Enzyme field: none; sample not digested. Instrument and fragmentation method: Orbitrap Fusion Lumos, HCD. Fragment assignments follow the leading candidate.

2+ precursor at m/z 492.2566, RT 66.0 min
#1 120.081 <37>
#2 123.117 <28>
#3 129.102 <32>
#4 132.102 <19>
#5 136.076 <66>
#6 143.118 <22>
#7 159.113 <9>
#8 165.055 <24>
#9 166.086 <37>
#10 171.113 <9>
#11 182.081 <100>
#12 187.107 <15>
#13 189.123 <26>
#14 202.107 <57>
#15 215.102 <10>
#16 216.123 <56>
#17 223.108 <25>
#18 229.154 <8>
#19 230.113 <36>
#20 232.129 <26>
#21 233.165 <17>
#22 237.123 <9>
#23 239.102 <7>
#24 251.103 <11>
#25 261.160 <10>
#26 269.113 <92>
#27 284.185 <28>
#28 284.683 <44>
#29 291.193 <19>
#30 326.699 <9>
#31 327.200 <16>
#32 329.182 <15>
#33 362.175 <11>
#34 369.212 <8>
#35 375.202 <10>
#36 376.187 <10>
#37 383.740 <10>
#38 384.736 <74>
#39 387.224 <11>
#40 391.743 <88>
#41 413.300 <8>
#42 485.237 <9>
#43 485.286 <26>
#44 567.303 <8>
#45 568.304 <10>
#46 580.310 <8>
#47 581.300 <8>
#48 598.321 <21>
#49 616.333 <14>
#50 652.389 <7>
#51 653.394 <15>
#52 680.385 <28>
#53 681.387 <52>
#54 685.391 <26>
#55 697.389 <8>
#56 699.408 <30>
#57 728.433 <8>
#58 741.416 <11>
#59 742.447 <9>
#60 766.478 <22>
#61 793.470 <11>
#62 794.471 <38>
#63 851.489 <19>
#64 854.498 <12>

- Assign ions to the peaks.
  imm. Y 136.08; y1 182.08; b2 230.11; y2-H2O 251.10; y2 269.11; b3 329.18; int(VSSL) 387.22; b5-H2O 485.24; b6-H2O 598.32; b6 616.33; b7-H2O 697.39

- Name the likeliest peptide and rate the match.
    TQVSSLVSY: near certain, 99%

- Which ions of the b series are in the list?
  b2, b3 and b6.

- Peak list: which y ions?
  y1 and y2.

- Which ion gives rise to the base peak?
  Identity of m/z 182.081: y1 - the last residue (Y), charge 1+.

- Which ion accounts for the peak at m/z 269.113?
  At m/z 269.113 the ion is y2, which denotes the last 2 residues (SY), charge 1+.